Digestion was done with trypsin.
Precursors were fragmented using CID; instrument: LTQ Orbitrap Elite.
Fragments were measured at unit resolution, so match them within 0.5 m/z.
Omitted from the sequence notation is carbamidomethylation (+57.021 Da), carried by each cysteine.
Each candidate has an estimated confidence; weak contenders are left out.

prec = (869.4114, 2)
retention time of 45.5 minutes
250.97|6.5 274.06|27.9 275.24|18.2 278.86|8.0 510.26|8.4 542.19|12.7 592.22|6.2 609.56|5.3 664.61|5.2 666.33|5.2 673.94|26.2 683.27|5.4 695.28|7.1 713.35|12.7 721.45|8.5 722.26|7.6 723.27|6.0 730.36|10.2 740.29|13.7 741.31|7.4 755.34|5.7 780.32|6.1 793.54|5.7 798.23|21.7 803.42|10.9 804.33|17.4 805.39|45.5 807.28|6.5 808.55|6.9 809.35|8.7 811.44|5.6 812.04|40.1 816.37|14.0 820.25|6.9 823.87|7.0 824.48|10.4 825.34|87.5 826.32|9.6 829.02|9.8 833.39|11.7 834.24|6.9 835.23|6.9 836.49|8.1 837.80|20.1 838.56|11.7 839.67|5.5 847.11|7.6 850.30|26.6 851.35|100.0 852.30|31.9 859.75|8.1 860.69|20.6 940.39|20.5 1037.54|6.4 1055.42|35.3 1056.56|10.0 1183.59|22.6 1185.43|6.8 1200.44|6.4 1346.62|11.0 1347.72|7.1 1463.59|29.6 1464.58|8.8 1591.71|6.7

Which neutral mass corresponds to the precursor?
1736.808 Da. Working: subtract the proton mass 1.00728 from the m/z, then multiply by 2.

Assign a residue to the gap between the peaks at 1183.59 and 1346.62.
The step is 163.03; tyrosine (Y) has residue mass 163.06 and matches it.

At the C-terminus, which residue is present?
It is lysine (K).

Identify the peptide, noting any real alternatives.
DYIYKDNICYDKK
Confidence: 99%

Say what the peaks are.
[(812.04, "y12++"), (1055.42, "y8"), (1463.59, "b11"), (673.94, "y10++"), (1183.59, "y9"), (798.23, "b6"), (860.69, "precursor-H2O++"), (940.39, "y7"), (275.24, "y2"), (713.35, "y5"), (1346.62, "y10"), (730.36, "y11++"), (1056.56, "y8 isotope"), (1464.58, "b11 isotope"), (809.35, "y6-NH3"), (721.45, "y11-H2O++"), (1347.72, "y10 isotope"), (695.28, "y5-H2O"), (1185.43, "b9"), (1591.71, "b12"), (250.97, "a2"), (1037.54, "y8-H2O"), (592.22, "y9++"), (780.32, "b6-H2O"), (683.27, "b5"), (666.33, "b5-NH3")]

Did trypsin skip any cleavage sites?
Cleavage was missed after K5 and K12, for a total of 2.